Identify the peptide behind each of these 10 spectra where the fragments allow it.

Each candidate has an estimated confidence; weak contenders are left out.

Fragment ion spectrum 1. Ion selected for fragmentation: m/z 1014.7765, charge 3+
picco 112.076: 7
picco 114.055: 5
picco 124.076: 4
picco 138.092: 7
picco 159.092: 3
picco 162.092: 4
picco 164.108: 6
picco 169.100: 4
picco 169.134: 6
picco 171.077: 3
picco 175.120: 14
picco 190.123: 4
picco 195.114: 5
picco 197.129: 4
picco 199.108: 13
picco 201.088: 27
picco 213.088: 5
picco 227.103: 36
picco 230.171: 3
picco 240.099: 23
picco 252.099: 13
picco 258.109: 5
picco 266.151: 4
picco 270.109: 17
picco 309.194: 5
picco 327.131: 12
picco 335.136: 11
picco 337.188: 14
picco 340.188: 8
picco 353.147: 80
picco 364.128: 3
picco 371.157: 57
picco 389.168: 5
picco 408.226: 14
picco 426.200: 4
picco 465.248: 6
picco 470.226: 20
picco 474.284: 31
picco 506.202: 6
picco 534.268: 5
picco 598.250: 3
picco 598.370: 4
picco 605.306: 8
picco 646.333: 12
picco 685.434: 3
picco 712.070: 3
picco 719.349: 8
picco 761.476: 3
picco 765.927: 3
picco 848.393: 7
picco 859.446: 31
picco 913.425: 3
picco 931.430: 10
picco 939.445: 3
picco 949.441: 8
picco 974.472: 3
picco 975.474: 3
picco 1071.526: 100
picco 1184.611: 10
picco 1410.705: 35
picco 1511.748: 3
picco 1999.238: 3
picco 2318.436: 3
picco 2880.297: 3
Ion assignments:
m/z 175.120: y1
m/z 474.284: y3
m/z 646.333: y5
m/z 859.446: y7
m/z 974.472: y8
m/z 1071.526: y9
m/z 1184.611: y10
m/z 1410.705: y12
m/z 1511.748: y13
m/z 114.055: b1
m/z 201.088: b2
m/z 389.168: b4
m/z 270.109: b3-H2O
m/z 371.157: b4-H2O
m/z 470.226: b5-H2O
m/z 169.134: VP-CO internal
m/z 197.129: VP internal
m/z 199.108: TP internal
m/z 213.088: PD internal
m/z 227.103: PE internal
m/z 327.131: PDN internal
m/z 340.188: PEI internal
m/z 364.128: PVS(ph) internal
m/z 426.200: PDNV internal
m/z 506.202: PVS(ph)AA internal
m/z 598.250: PDNVGD internal
m/z 159.092: immonium W
m/z 975.474: y8 iso1
Possible identities:
- (ac)-ASSTVPVS(ph)AAGS(ph)ANETPEIPDNVGDWLR | uncertain, 45%
- (ac)-ASSTVPVS(ph)AAGSANET(ph)PEIPDNVGDWLR | outside chance, 25%
- (ac)-ASSTVPVSAAGS(ph)ANET(ph)PEIPDNVGDWLR | outside chance, 10%
- something unlisted | outside chance, 20%
The fragments leave the site open.

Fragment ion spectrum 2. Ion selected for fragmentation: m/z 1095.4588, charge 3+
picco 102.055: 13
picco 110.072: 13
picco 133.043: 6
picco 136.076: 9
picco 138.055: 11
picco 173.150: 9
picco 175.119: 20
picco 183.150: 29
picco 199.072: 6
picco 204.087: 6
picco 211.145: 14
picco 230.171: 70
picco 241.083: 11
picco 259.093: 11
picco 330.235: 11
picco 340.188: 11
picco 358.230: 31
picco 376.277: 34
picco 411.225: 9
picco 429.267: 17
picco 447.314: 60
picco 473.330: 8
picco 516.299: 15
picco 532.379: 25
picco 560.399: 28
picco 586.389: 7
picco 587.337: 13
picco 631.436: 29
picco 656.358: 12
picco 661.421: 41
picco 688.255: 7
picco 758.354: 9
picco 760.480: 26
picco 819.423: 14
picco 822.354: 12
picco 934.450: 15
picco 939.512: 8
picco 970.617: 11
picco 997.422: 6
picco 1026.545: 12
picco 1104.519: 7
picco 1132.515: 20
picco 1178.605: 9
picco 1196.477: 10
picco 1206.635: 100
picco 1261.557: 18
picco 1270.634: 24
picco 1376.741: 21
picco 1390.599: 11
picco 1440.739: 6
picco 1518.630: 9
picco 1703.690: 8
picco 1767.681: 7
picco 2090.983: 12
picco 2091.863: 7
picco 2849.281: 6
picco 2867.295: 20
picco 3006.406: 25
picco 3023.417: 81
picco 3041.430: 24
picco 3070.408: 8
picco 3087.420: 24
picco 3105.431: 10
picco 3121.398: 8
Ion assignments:
m/z 175.119: y1
m/z 532.379: y2
m/z 661.421: y3
m/z 939.512: y5
m/z 1026.545: y6
m/z 1270.634: y8
m/z 1440.739: y10
m/z 358.230: b1
m/z 429.267: b2
m/z 516.299: b3
m/z 587.337: b4
m/z 1206.635: y8-CH4SO
m/z 1376.741: y10-CH4SO
m/z 656.358: b5-H3PO4
m/z 819.423: b6-H3PO4
m/z 934.450: b7-H3PO4
m/z 330.235: a1
m/z 102.055: immonium E
m/z 136.076: immonium Y
m/z 230.171: whole tag
Possible identities:
- (tmt)-QASAS(ph)YDS(ph)EEEEEGLPM(ox)SYDEK(tmt)R | secure, 99%
Calculated mass: 3283.3559 Da
Cleavages seen: 11 of 22
Order taken from the database: S5-E13, G14-L15, P16-M17, Y19-D20

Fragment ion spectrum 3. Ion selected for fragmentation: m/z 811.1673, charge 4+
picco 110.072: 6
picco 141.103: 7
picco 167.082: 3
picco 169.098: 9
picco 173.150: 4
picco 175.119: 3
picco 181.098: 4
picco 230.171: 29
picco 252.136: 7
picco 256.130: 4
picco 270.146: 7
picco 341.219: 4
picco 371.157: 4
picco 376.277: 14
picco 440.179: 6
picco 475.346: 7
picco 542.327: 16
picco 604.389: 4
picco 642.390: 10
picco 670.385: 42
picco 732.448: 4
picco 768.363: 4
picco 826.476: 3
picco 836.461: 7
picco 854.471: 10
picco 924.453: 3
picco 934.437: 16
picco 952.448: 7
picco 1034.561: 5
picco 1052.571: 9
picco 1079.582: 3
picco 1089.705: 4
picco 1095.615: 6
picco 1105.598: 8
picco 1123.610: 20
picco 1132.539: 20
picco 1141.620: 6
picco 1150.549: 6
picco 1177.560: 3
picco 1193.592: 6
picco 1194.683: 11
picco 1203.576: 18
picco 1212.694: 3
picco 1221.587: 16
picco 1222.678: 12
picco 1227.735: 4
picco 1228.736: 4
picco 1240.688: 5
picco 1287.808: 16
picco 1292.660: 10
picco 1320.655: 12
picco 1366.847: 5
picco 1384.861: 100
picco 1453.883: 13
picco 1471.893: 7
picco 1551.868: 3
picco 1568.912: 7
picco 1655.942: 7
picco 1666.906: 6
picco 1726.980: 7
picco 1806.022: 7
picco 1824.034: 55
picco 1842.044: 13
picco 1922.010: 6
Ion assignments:
m/z 376.277: y1
m/z 475.346: y2
m/z 604.389: y3
m/z 732.448: y4
m/z 1089.705: y5
m/z 1287.808: y7
m/z 1384.861: y8
m/z 1551.868: y9
m/z 1922.010: y13
m/z 768.363: b4
m/z 952.448: b6
m/z 1150.549: b8
m/z 1221.587: b9
m/z 1320.655: b10
m/z 1366.847: y8-H2O
m/z 1453.883: y9-H3PO4
m/z 1568.912: y10-H3PO4
m/z 1655.942: y11-H3PO4
m/z 1726.980: y12-H3PO4
m/z 1824.034: y13-H3PO4
m/z 542.327: b3-H3PO4
m/z 670.385: b4-H3PO4
m/z 854.471: b6-H3PO4
m/z 934.437: b6-H2O
m/z 1052.571: b8-H3PO4
m/z 1132.539: b8-H2O
m/z 1123.610: b9-H3PO4
m/z 1203.576: b9-H2O
m/z 1222.678: b10-H3PO4
m/z 924.453: a6
m/z 1193.592: a9
m/z 1292.660: a10
m/z 141.103: PA-CO internal
m/z 169.098: PA internal
m/z 252.136: PTA-H2O internal
m/z 256.130: PAS internal
m/z 270.146: PTA internal
m/z 371.157: PASD internal
m/z 230.171: whole tag
Possible identities:
- (tmt)-RSS(ph)QPSPTAVPASDS(ph)PPTK(tmt)QEVK(tmt) | uncertain, 55%
- (tmt)-RS(ph)SQPSPTAVPASDS(ph)PPTK(tmt)QEVK(tmt) | outside chance, 35%
The fragments leave the site open.

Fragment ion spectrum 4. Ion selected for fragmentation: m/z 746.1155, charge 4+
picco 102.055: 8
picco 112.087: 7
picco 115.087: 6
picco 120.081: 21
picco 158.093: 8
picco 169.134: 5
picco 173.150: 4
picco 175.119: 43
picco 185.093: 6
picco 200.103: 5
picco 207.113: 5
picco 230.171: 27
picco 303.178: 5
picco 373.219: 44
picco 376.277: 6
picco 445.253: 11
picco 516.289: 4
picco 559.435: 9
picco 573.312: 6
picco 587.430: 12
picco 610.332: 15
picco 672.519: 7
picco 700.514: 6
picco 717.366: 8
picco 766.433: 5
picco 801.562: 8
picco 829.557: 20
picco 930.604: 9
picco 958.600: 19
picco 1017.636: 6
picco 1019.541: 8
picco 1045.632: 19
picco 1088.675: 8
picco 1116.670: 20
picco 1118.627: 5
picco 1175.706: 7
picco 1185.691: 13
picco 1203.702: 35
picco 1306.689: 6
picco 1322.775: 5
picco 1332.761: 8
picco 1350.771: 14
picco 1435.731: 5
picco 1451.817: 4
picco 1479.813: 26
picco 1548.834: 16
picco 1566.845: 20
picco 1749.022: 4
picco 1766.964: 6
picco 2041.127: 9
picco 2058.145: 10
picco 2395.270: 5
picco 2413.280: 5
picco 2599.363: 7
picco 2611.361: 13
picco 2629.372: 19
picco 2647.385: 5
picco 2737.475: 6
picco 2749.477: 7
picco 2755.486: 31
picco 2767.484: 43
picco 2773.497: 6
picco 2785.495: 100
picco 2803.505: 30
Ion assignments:
m/z 175.119: y1
m/z 373.219: y3
m/z 587.430: b1
m/z 700.514: b2
m/z 829.557: b3
m/z 958.600: b4
m/z 1045.632: b5
m/z 1116.670: b6
m/z 1203.702: b7
m/z 1350.771: b8
m/z 1479.813: b9
m/z 1566.845: b10
m/z 1766.964: b12
m/z 158.093: y1-NH3
m/z 610.332: y6-H3PO4
m/z 766.433: y7-H3PO4
m/z 1185.691: b7-H2O
m/z 1332.761: b8-H2O
m/z 1548.834: b10-H2O
m/z 559.435: a1
m/z 672.519: a2
m/z 801.562: a3
m/z 930.604: a4
m/z 1017.636: a5
m/z 1088.675: a6
m/z 1175.706: a7
m/z 1322.775: a8
m/z 1451.817: a9
m/z 185.093: SP internal
m/z 102.055: immonium E
m/z 112.087: immonium R-NH3
m/z 120.081: immonium F
m/z 230.171: whole tag
Possible identities:
- (tmt)-K(tmt)LEESASFESLSPSS(ph)RPAS(ph)PTR | uncertain, 50%
- (tmt)-K(tmt)LEESASFESLSPS(ph)SRPAS(ph)PTR | outside chance, 35%
- (tmt)-K(tmt)LEESASFESLS(ph)PSSRPAS(ph)PTR | outside chance, 10%
The fragments leave the site open.

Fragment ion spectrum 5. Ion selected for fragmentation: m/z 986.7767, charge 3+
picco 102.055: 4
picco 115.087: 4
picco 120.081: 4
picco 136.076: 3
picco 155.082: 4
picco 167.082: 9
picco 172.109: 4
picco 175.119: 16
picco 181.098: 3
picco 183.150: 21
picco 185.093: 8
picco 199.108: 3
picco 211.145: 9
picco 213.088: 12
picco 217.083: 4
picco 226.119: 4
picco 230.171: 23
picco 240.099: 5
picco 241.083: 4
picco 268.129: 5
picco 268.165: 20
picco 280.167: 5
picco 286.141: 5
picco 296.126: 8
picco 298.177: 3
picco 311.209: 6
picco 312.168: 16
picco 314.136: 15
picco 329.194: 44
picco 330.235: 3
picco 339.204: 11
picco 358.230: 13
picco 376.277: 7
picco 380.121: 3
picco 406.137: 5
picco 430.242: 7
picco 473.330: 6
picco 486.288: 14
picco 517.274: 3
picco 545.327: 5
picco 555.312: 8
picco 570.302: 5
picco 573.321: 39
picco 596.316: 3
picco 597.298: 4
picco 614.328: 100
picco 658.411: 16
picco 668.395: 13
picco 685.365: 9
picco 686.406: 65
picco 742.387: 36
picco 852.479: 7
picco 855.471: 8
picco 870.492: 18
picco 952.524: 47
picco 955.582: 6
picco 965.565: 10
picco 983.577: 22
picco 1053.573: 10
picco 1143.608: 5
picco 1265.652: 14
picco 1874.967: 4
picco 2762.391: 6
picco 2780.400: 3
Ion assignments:
m/z 175.119: y1
m/z 329.194: y3
m/z 430.242: y4
m/z 517.274: y5
m/z 614.328: y6
m/z 685.365: y7
m/z 742.387: y8
m/z 855.471: y9
m/z 952.524: y10
m/z 1053.573: y11
m/z 1265.652: y13
m/z 358.230: b1
m/z 486.288: b2
m/z 573.321: b3
m/z 686.406: b4
m/z 870.492: b6
m/z 983.577: b7
m/z 1143.608: b8
m/z 312.168: y3-NH3
m/z 596.316: y6-H2O
m/z 597.298: y6-NH3
m/z 555.312: b3-H2O
m/z 668.395: b4-H2O
m/z 852.479: b6-H2O
m/z 965.565: b7-H2O
m/z 330.235: a1
m/z 545.327: a3
m/z 658.411: a4
m/z 955.582: a7
m/z 155.082: PG internal
m/z 167.082: PS-H2O internal
m/z 181.098: TP-H2O internal
m/z 183.150: LP-CO internal
m/z 185.093: PS internal
m/z 199.108: TP internal
m/z 211.145: LP internal
m/z 213.088: DP internal
m/z 217.083: DT internal
m/z 226.119: GAP internal
m/z 268.129: PST-H2O internal
m/z 268.165: PLG internal
m/z 280.167: SLP-H2O internal
m/z 286.141: PST internal
m/z 296.126: PDT-H2O internal
m/z 298.177: SLP internal
m/z 314.136: PDT internal
m/z 339.204: PLGA internal
m/z 230.171: whole tag
Possible identities:
- (tmt)-QQSLPSLC(cam)S(ph)TS(ph)DPDTPLGAPSTPGR | uncertain, 40%
- (tmt)-QQSLPSLC(cam)S(ph)T(ph)SDPDTPLGAPSTPGR | outside chance, 30%
- (tmt)-QQSLPSLC(cam)ST(ph)S(ph)DPDTPLGAPSTPGR | outside chance, 25%
The fragments leave the site open.

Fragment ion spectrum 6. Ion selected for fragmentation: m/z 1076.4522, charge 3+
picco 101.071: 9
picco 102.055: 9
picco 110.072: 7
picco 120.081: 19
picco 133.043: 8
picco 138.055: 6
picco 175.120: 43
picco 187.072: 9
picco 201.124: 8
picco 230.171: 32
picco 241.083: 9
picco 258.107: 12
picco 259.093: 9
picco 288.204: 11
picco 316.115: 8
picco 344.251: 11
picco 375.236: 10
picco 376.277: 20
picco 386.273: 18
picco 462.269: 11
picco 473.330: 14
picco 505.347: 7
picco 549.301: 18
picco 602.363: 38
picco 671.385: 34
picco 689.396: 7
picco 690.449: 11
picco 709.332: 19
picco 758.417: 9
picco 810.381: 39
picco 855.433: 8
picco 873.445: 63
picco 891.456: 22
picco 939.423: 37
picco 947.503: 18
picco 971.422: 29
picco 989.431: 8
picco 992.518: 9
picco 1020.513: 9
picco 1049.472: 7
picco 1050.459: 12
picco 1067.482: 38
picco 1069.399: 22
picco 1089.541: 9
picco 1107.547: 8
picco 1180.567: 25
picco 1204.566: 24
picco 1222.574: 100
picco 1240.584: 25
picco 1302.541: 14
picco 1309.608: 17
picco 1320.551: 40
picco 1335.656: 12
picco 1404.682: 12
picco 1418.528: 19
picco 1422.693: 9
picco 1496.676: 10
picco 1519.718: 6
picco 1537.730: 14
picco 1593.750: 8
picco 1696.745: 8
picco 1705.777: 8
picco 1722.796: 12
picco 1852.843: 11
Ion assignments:
m/z 175.120: y1
m/z 288.204: y2
m/z 375.236: y3
m/z 462.269: y4
m/z 549.301: y5
m/z 709.332: y6
m/z 810.381: y7
m/z 939.423: y8
m/z 1067.482: y9
m/z 1180.567: y10
m/z 1309.608: y11
m/z 1696.745: y15
m/z 386.273: b1
m/z 989.431: b6
m/z 1418.528: b9
m/z 1049.472: y9-H2O
m/z 1050.459: y9-NH3
m/z 602.363: b3-H3PO4
m/z 689.396: b4-H3PO4
m/z 891.456: b6-H3PO4
m/z 971.422: b6-H2O
m/z 1320.551: b9-H3PO4
m/z 505.347: a2
m/z 187.072: GE internal
m/z 201.124: LS internal
m/z 241.083: EE-H2O internal
m/z 259.093: EE internal
m/z 316.115: GEE internal
m/z 101.071: immonium Q
m/z 102.055: immonium E
m/z 120.081: immonium F
m/z 133.043: immonium C(cam)
m/z 230.171: whole tag
Possible identities:
- (tmt)-RFS(ph)SSDFS(ph)DLSNGEELQETC(cam)SSSLR | uncertain, 50%
- (tmt)-RFSS(ph)SDFS(ph)DLSNGEELQETC(cam)SSSLR | outside chance, 20%
- (tmt)-RFS(ph)SS(ph)DFSDLSNGEELQETC(cam)SSSLR | outside chance, 10%
- (tmt)-RFSSS(ph)DFS(ph)DLSNGEELQETC(cam)SSSLR | outside chance, 5%
- something unlisted | outside chance, 15%
The fragments leave the site open.

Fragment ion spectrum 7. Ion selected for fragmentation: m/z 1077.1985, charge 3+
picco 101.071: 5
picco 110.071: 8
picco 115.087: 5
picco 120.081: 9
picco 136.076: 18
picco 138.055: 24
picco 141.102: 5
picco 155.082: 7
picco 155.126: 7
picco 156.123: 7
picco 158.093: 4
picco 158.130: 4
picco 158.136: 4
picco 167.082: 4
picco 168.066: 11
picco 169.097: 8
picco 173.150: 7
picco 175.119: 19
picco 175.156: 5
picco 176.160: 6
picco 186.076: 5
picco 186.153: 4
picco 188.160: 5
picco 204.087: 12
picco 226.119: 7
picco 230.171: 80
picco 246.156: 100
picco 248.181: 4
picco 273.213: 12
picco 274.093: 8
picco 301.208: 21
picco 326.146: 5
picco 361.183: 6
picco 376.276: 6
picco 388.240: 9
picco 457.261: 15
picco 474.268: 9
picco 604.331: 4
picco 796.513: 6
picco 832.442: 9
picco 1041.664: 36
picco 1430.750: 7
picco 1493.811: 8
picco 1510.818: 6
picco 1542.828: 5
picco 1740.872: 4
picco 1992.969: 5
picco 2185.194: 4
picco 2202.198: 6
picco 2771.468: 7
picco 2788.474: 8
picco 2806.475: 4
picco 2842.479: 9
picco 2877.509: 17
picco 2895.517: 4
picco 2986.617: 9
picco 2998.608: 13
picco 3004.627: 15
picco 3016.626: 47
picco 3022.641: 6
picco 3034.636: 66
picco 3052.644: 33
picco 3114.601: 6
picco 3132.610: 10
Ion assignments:
m/z 175.119: y1
m/z 246.156: y2
m/z 361.183: y3
m/z 474.268: y4
m/z 1041.664: y7
m/z 301.208: b1
m/z 388.240: b2
m/z 158.093: y1-NH3
m/z 1542.828: y12-NH3
m/z 2202.198: y16-H3PO4
m/z 457.261: b3-H3PO4
m/z 604.331: b4-H3PO4
m/z 832.442: b6-H3PO4
m/z 273.213: a1
m/z 796.513: PLK(tmt)LD internal
m/z 120.081: immonium F
m/z 230.171: whole tag
Possible identities:
- (tmt)-ASS(ph)FLDT(ph)SK(tmt)DC(cam)SPSSPLK(tmt)LDAR | outside chance, 35%
- (tmt)-ASS(ph)FLDTS(ph)K(tmt)DC(cam)SPSSPLK(tmt)LDAR | outside chance, 20%
- (tmt)-ASS(ph)FLDTSK(tmt)DC(cam)SPSS(ph)PLK(tmt)LDAR | outside chance, 20%
- (tmt)-ASS(ph)FLDTSK(tmt)DC(cam)S(ph)PSSPLK(tmt)LDAR | outside chance, 5%
- something unlisted | outside chance, 20%
The fragments leave the site open.

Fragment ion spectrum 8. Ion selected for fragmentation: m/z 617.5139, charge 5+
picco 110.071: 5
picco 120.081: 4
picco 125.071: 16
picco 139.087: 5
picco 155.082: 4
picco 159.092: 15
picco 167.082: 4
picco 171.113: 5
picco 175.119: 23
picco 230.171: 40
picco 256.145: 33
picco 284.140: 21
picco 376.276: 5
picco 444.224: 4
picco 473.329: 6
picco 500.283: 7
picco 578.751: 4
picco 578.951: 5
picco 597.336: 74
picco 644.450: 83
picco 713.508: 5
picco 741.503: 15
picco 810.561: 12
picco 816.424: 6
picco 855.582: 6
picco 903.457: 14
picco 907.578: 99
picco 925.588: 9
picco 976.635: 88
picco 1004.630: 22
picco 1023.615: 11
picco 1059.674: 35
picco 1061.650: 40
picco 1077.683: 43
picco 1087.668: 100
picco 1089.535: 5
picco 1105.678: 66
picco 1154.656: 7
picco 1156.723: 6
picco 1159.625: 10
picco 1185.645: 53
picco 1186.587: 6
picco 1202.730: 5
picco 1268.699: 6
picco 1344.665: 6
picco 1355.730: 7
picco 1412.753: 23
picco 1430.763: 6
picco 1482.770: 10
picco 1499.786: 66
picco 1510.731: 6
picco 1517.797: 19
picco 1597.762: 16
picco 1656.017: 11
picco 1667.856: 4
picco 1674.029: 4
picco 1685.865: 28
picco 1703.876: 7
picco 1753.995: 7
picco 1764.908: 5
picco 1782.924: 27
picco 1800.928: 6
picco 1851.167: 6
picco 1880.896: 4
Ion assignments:
m/z 175.119: y1
m/z 500.283: y4
m/z 597.336: y5
m/z 1510.731: y11
m/z 1597.762: y12
m/z 1880.896: y14
m/z 644.450: b2
m/z 741.503: b3
m/z 1023.615: y7-H3PO4
m/z 1154.656: y8-H3PO4
m/z 1268.699: y9-H3PO4
m/z 1355.730: y10-H3PO4
m/z 1412.753: y11-H3PO4
m/z 1499.786: y12-H3PO4
m/z 1685.865: y13-H3PO4
m/z 1782.924: y14-H3PO4
m/z 907.578: b5-H3PO4
m/z 1004.630: b6-H3PO4
m/z 1105.678: b7-H3PO4
m/z 1185.645: b7-H2O
m/z 1202.730: b8-H3PO4
m/z 713.508: a3
m/z 256.145: PW-CO internal
m/z 284.140: PW internal
m/z 159.092: immonium W
m/z 230.171: whole tag
Possible identities:
- (tmt)-GK(tmt)PPS(ph)PTPWSGSNMK(tmt)S(ph)PPVER | uncertain, 50%
- (tmt)-GK(tmt)PPSPT(ph)PWSGSNMK(tmt)S(ph)PPVER | uncertain, 50%
The fragments leave the site open.

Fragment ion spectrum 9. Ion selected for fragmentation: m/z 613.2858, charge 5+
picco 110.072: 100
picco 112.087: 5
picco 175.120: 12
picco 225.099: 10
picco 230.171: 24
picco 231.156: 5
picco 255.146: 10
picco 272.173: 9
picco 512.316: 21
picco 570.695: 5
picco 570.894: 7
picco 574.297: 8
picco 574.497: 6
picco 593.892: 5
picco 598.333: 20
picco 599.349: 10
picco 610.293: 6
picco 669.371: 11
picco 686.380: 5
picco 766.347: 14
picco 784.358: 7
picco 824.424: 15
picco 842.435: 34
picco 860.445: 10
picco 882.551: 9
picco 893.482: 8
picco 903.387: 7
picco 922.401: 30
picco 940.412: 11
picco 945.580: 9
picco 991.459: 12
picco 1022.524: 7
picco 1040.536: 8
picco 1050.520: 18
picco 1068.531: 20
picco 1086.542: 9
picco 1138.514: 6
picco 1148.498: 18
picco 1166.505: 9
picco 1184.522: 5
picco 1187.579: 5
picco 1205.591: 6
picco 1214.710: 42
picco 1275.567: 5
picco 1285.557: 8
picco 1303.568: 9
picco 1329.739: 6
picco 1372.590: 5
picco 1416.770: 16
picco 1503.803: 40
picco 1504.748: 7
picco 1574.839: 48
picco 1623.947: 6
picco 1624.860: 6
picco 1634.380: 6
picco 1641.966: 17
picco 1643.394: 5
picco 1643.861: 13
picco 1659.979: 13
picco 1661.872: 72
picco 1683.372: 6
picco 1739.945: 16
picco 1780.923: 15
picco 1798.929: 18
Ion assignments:
m/z 175.120: y1
m/z 272.173: y2
m/z 598.333: y5
m/z 669.371: y6
m/z 1214.710: y9
m/z 1329.739: y10
m/z 1416.770: y11
m/z 1503.803: y12
m/z 1574.839: y13
m/z 610.293: b3
m/z 784.358: b5
m/z 1184.522: b9
m/z 255.146: y2-NH3
m/z 1643.861: y14-H3PO4
m/z 1780.923: y15-H3PO4
m/z 512.316: b3-H3PO4
m/z 599.349: b4-H3PO4
m/z 686.380: b5-H3PO4
m/z 766.347: b5-H2O
m/z 860.445: b7-H3PO4
m/z 940.412: b7-H2O
m/z 1086.542: b9-H3PO4
m/z 1166.505: b9-H2O
m/z 1303.568: b10-H2O
m/z 110.072: immonium H
m/z 112.087: immonium R-NH3
m/z 230.171: whole tag
Possible identities:
- (tmt)-RGS(ph)SSSSPEHS(ph)ASSDSTK(tmt)APQTPR | favoured, 75%
- (tmt)-RGS(ph)SSSS(ph)PEHSASSDSTK(tmt)APQTPR | outside chance, 5%
- something unlisted | outside chance, 20%
The fragments leave the site open.

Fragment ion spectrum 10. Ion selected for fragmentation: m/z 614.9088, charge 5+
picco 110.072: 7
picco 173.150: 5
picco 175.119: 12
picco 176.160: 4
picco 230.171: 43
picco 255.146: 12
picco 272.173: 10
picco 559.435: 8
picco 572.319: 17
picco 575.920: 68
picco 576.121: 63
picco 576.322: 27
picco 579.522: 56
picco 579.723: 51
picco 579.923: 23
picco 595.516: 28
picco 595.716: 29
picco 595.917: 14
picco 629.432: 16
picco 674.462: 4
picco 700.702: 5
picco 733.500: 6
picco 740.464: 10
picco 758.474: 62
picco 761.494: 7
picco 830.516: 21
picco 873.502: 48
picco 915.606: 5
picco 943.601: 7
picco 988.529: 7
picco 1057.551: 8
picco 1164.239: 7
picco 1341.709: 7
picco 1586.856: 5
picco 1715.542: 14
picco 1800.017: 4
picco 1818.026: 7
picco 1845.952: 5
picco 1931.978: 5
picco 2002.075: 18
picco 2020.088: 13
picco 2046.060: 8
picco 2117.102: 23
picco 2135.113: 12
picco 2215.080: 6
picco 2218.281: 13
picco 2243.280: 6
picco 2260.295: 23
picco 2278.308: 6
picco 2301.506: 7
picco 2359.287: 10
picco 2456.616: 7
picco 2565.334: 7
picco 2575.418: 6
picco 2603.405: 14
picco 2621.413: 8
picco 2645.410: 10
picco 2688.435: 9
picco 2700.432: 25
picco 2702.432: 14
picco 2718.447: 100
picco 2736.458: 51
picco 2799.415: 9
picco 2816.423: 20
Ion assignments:
m/z 175.119: y1
m/z 272.173: y2
m/z 629.432: y3
m/z 758.474: y4
m/z 873.502: y5
m/z 988.529: y6
m/z 674.462: b2
m/z 761.494: b3
m/z 255.146: y2-NH3
m/z 740.464: y4-H2O
m/z 1057.551: y7-H3PO4
m/z 1586.856: y10-H3PO4
m/z 1931.978: y13-H3PO4
m/z 830.516: b4-H3PO4
m/z 943.601: b5-H3PO4
m/z 1818.026: b11-H3PO4
m/z 2215.080: b14-H3PO4
m/z 559.435: a1
m/z 733.500: a3
m/z 230.171: whole tag
Possible identities:
- (tmt)-K(tmt)SSS(ph)ISEEK(tmt)GDS(ph)DDEK(tmt)PR | probable, 90%
Calculated mass: 3069.5080 Da
Cleavages seen: 8 of 17
Order taken from the database: K1-S2, S4-S12

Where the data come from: Source organism: Homo sapiens. The digesting enzyme was trypsin. Data were collected on Q Exactive HF-X. The software merged each recognised isotope cluster into one peak at charge 1.